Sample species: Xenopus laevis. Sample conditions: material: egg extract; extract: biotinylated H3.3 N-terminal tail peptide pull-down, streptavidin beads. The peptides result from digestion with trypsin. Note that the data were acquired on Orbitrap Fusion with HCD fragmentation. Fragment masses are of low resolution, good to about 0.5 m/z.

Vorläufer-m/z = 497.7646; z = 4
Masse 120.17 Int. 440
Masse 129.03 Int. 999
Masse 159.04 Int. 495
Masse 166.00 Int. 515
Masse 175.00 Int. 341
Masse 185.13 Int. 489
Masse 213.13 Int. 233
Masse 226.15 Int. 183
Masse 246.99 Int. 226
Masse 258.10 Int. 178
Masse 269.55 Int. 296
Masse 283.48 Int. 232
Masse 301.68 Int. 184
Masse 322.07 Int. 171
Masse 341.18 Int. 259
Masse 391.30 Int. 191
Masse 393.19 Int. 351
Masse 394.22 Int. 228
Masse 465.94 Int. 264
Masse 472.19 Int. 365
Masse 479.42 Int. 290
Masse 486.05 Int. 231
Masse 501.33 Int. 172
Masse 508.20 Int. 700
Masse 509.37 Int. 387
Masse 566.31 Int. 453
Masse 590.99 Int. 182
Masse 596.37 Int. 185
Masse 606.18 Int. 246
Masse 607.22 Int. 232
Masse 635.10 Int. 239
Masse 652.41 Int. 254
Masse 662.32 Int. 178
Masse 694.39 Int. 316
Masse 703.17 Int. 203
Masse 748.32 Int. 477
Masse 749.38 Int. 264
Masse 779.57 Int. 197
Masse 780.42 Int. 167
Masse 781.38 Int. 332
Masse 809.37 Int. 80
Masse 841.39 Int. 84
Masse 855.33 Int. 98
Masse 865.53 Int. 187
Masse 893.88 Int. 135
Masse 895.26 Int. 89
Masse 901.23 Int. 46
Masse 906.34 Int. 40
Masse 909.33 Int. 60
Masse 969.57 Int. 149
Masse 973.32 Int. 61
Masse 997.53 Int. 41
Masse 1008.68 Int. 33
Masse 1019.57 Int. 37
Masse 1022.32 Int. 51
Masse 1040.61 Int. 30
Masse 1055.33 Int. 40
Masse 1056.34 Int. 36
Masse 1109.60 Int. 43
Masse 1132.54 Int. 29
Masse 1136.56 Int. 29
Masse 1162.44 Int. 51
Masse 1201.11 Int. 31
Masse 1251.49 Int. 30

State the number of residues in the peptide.
Residues: 17.

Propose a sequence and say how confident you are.
SPRPQPDKLQFSVDAFR
Match confidence: high, 99%
Could also be: none

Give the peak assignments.
y4 (508.20), b2 (185.13), b5 (566.31), immonium F (120.17), y3 (393.19), y1 (175.00), y6 (694.39), b3 (341.18), y10(2+) (606.18), b9-H2O(2+) (501.33), y2 (322.07), y8 (969.57), y7 (841.39), b8 (906.34), b9 (1019.57)

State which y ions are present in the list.
y1, y2, y3, y4, y6, y7, y8 and y10.

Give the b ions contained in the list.
b2, b3, b5, b8 and b9.

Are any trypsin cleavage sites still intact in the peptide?
Uncut after K8; total 1.

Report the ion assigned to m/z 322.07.
m/z 322.07 is assigned as y2, that is, the last 2 residues (FR), charge 1+.